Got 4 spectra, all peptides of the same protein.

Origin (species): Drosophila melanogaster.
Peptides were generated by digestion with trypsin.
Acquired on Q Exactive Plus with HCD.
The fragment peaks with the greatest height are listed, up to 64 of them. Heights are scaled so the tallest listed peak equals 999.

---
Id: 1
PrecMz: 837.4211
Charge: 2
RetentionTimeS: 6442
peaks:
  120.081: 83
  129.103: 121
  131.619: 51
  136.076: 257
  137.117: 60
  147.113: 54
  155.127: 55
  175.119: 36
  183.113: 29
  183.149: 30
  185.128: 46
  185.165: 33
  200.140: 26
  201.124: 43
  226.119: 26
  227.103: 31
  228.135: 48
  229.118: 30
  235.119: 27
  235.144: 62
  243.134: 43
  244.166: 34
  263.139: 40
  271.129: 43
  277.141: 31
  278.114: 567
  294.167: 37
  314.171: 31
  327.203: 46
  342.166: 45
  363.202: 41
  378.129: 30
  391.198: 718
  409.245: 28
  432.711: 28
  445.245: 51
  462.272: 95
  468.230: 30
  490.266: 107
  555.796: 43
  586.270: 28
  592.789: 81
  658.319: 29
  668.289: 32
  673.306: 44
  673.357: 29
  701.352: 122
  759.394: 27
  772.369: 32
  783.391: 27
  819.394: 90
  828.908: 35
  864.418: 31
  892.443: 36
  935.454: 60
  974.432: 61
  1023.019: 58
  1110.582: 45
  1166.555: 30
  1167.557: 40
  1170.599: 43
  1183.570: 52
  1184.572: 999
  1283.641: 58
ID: YNLVPISDVSGMENK(+8.01) [0.99]
Peak identities:
m/z 136.076: imm(Y)
m/z 137.117: y1-H2O
m/z 155.127: y1
m/z 183.113: internal IS-H2O
m/z 200.140: internal NL-CO
m/z 201.124: internal IS
m/z 228.135: internal NL
m/z 278.114: b2
m/z 327.203: internal NLV
m/z 363.202: a3
m/z 391.198: b3
m/z 462.272: a4
m/z 490.266: b4
m/z 586.270: y5
m/z 592.789: y11++
m/z 673.306: y6
m/z 772.369: y7
m/z 828.908: precursor-NH3++
m/z 974.432: y9
m/z 1166.555: y11-H2O
m/z 1167.557: y11-H2O 13C
m/z 1184.572: y11
m/z 1283.641: y12

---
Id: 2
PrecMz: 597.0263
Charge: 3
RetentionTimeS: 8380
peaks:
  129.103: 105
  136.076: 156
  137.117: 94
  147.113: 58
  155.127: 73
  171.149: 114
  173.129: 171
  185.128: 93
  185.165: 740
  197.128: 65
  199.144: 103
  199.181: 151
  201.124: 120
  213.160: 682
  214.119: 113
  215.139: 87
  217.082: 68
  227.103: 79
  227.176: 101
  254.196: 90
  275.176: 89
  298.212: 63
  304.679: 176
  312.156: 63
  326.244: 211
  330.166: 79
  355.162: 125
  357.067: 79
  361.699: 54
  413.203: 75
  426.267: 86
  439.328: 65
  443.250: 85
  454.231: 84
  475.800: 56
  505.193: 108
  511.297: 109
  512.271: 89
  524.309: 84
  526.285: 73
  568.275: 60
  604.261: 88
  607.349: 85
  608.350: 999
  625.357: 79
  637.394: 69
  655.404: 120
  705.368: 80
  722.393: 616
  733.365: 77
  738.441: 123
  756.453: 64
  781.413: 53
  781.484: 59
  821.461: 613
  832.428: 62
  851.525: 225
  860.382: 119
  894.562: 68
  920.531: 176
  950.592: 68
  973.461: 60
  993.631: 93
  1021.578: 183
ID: VLIISELTVVNPGAEVK(+8.01) [0.99]
Peak identities:
m/z 137.117: y1-H2O
m/z 155.127: y1
m/z 171.149: internal VV-CO
m/z 173.129: internal IS-CO
m/z 185.165: a2
m/z 197.128: internal LT-H2O
m/z 199.144: internal VV
m/z 199.181: internal LI-CO
m/z 201.124: internal IS
m/z 213.160: b2
m/z 214.119: internal VN
m/z 215.139: internal LT
m/z 217.082: internal SE
m/z 227.176: internal LI
m/z 254.196: y2
m/z 304.679: y6++
m/z 312.156: internal ISE-H2O
m/z 326.244: b3
m/z 330.166: internal ISE
m/z 355.162: internal PGAE
m/z 361.699: y7++
m/z 439.328: b4
m/z 443.250: internal IISE
m/z 454.231: internal PGAEV
m/z 511.297: y5
m/z 608.350: y6
m/z 637.394: b6-H2O
m/z 655.404: b6
m/z 705.368: y7-NH3
m/z 722.393: y7
m/z 821.461: y8
m/z 851.525: b8-H2O
m/z 920.531: y9
m/z 950.592: b9-H2O
m/z 1021.578: y10

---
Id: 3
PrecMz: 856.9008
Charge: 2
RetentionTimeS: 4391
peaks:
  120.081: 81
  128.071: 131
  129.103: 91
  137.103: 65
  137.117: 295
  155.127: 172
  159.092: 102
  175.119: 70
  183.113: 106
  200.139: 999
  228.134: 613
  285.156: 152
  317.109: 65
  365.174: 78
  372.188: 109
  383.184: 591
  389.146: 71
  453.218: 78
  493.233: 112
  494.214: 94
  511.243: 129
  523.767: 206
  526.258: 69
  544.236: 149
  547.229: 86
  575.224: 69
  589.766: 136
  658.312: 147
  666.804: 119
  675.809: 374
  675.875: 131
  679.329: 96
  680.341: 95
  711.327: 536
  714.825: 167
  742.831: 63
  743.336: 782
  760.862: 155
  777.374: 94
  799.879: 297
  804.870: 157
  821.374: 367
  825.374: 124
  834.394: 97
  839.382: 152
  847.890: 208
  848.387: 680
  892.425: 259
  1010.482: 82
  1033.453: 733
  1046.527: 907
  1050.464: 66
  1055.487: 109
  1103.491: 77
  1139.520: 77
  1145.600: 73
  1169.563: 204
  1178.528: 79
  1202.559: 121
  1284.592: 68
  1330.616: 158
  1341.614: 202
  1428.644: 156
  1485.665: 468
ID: NLGSGDK(+8.01)PDYFQC(+125.05)K(+8.01) [0.99]
Peak identities:
m/z 120.081: imm(F)
m/z 137.117: y1-H2O
m/z 155.127: y1
m/z 200.139: a2
m/z 228.134: b2
m/z 285.156: b3
m/z 317.109: internal GSGD
m/z 365.174: y2-H2O
m/z 372.188: b4
m/z 383.184: y2
m/z 493.233: y3-H2O
m/z 494.214: y3-NH3
m/z 511.243: y3
m/z 544.236: b6
m/z 658.312: y4
m/z 680.341: b7
m/z 714.825: y11++
m/z 743.336: y12++
m/z 799.879: y13++
m/z 821.374: y5
m/z 847.890: precursor-H2O++
m/z 848.387: precursor-NH3++
m/z 892.425: b9
m/z 1033.453: y7
m/z 1055.487: b10
m/z 1169.563: y8
m/z 1202.559: b11
m/z 1284.592: y9
m/z 1330.616: b12
m/z 1341.614: y10
m/z 1428.644: y11
m/z 1485.665: y12

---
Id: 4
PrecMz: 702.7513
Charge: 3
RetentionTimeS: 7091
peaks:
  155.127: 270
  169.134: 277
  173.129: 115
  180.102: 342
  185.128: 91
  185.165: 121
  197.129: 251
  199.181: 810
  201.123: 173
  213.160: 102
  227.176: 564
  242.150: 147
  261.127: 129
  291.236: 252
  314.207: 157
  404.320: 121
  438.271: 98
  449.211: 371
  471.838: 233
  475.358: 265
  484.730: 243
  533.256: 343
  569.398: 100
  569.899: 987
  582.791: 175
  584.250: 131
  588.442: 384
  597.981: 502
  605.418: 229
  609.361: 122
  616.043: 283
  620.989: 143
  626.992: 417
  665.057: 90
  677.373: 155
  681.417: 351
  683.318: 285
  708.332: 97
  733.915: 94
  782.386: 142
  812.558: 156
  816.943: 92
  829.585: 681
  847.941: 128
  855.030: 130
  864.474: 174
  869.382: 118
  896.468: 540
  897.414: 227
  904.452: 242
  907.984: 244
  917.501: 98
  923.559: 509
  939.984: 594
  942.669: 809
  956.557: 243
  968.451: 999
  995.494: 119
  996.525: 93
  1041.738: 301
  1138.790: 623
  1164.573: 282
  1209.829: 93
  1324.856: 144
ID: IM(+15.99)HGEVVDAPVLQILAIK(+8.01)K(+8.01) [0.99]
Peak identities:
m/z 155.127: y1
m/z 185.128: internal LA
m/z 185.165: internal VL-CO
m/z 197.129: b2-CH4SO
m/z 199.181: internal IL-CO
m/z 213.160: internal VL
m/z 227.176: internal IL
m/z 242.150: internal LQ
m/z 261.127: b2
m/z 291.236: y2
m/z 404.320: y3
m/z 438.271: internal PVLQ
m/z 449.211: b8++
m/z 471.838: y8++
m/z 475.358: y4
m/z 484.730: b9++
m/z 533.256: b10++
m/z 569.899: y10++
m/z 582.791: b11++
m/z 584.250: b5
m/z 588.442: y5
m/z 605.418: y11++
m/z 616.043: y17+++
m/z 665.057: y18+++
m/z 681.417: precursor-CH4SO+++
m/z 683.318: b6
m/z 782.386: b7
m/z 812.558: y7-NH3
m/z 829.585: y7
m/z 855.030: y16++
m/z 897.414: b8
m/z 904.452: b9-CH4SO
m/z 923.559: y17++
m/z 942.669: y8
m/z 968.451: b9
m/z 1041.738: y9
m/z 1138.790: y10
m/z 1164.573: b11
m/z 1209.829: y11
m/z 1324.856: y12

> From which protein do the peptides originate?
Replication protein A 70 kDa DNA-binding subunit (RPA1, Q24492).

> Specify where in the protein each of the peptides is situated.
IMHGEVVDAPVLQILAIKK (14-32), VLIISELTVVNPGAEVK (96-112), YNLVPISDVSGMENK (284-298), NLGSGDKPDYFQCK (435-448).

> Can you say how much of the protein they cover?
The peptides include 65 of the 603 residues of the protein (11%).